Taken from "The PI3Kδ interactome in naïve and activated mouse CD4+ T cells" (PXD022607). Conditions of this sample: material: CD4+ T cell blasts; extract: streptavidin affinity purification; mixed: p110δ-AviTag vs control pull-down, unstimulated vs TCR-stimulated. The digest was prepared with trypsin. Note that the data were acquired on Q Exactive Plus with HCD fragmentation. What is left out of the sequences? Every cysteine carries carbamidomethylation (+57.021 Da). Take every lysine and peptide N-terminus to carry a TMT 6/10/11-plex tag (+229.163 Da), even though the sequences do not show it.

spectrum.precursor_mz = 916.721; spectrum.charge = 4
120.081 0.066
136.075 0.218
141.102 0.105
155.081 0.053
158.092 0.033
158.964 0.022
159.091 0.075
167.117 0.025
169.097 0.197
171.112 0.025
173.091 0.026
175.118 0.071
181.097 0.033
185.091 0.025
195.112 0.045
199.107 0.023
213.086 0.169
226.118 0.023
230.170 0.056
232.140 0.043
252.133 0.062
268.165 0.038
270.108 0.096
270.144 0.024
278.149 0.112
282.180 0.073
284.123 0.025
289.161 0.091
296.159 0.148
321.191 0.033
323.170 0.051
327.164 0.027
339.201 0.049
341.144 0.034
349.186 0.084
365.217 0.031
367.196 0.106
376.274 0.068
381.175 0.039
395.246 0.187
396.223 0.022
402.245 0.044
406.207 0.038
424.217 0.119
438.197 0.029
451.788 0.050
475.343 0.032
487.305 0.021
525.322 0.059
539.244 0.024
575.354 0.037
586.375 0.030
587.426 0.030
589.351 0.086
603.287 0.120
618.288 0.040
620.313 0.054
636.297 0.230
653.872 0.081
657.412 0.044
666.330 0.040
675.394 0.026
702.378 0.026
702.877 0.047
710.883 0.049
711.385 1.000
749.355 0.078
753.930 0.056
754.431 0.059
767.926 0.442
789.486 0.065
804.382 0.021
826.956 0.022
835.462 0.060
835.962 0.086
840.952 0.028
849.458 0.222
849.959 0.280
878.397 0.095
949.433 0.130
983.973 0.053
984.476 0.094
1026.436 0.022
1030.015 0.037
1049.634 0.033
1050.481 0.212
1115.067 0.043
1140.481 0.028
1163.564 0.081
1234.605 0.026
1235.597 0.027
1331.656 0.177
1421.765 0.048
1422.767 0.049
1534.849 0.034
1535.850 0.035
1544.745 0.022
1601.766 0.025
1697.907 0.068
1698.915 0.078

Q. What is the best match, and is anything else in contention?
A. KSDLFQEDLYPPTAGPDPALTAEEW[Dioxidation]LGGR (90%)

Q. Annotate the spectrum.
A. F immonium = 120.08 | Y immonium = 136.08 | internal PA-CO = 141.10 | internal GP = 155.08 | y1-NH3 = 158.09 | W immonium = 159.09 | internal PP-CO = 167.12 | internal PA = 169.10 | internal LG = 171.11 | internal TA = 173.09 | y1 = 175.12 | internal PT-H2O = 181.10 | internal PD-CO = 185.09 | internal PP = 195.11 | internal PT = 199.11 | internal PD = 213.09 | internal AGP = 226.12 | whole tag = 230.17 | y2 = 232.14 | internal PTA-H2O = 252.13 | internal GPD = 270.11 | internal PTA = 270.14 | internal PPT-H2O = 278.15 | internal PAL = 282.18 | internal DPA = 284.12 | y3 = 289.16 | internal PPT = 296.16 | internal PTAG = 327.16 | internal AGPD = 341.14 | internal PPTA = 367.20 | internal PDPA = 381.18 | b3²⁺ = 395.25 | y4 = 402.25 | internal PPTAG = 424.22 | b4²⁺ = 451.79 | b5²⁺ = 525.32 | internal PTAGPD = 539.24 | b1 = 587.43 | b6²⁺ = 589.35 | y5-NH3 = 603.29 | y5 = 620.31 | b7²⁺ = 653.87 | y12²⁺ = 666.33 | b8-H2O²⁺ = 702.38 | b8-NH3²⁺ = 702.88 | b8²⁺ = 711.39 | y6 = 749.36 | b9²⁺ = 767.93 | b3 = 789.49 | b10-NH3²⁺ = 840.95 | b10²⁺ = 849.46 | b10²⁺ M+1 = 849.96 | y7 = 878.40 | y8 = 949.43 | y19²⁺ = 983.97 | y19²⁺ M+1 = 984.48 | b5 = 1049.63 | y9 = 1050.48 | y10 = 1163.56 | y11 = 1234.61 | y12 = 1331.66 | b8 = 1421.77 | b8 M+1 = 1422.77 | b9 = 1534.85 | b9 M+1 = 1535.85 | b10 = 1697.91 | b10 M+1 = 1698.92

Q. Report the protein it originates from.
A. Coronin-1A (Coro1a, O89053), residues 355 to 383.